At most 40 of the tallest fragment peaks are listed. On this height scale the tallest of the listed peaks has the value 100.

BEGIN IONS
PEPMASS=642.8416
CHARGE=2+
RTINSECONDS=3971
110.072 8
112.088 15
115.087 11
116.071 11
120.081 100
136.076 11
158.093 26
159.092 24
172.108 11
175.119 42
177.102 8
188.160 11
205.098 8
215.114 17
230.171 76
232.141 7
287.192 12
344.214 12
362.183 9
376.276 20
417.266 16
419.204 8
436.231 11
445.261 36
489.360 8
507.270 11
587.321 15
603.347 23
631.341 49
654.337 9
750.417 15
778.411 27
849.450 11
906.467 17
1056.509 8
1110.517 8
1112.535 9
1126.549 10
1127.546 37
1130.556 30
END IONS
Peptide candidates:
  [TMT6plex]-GGTWFAGFGR (99%)
Formula: C58[13C]4H86N15[15N]O14
Calculated mass: 1283.6614 Da
Precursor mass error: +5.6 ppm
Bonds covered: 9 of 9
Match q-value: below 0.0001
Organism: Mus musculus
Neutral mass: 1283.669 Da
Assignments: 112.088: R-NH3 immonium; 120.081: F immonium; 158.093: y1-NH3; 159.092: W immonium; 175.119: y1; 177.102: internal-GF-CO; 205.098: internal-GF; 215.114: y2-NH3; 230.171: tag ion; 232.141: y2; 287.192: b1; 344.214: b2; 362.183: y3-NH3; 417.266: a3; 419.204: y4-NH3; 436.231: y4; 445.261: b3; 507.270: y5; 603.347: a4; 631.341: b4; 654.337: y6; 750.417: a5; 778.411: b5; 849.450: b6; 906.467: b7

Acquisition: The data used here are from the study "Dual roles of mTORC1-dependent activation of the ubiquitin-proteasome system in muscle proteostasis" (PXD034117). The biological material was derived from Mus musculus. Sample conditions: material: skeletal muscle. The digesting enzyme was trypsin. Instrument | Q Exactive HF.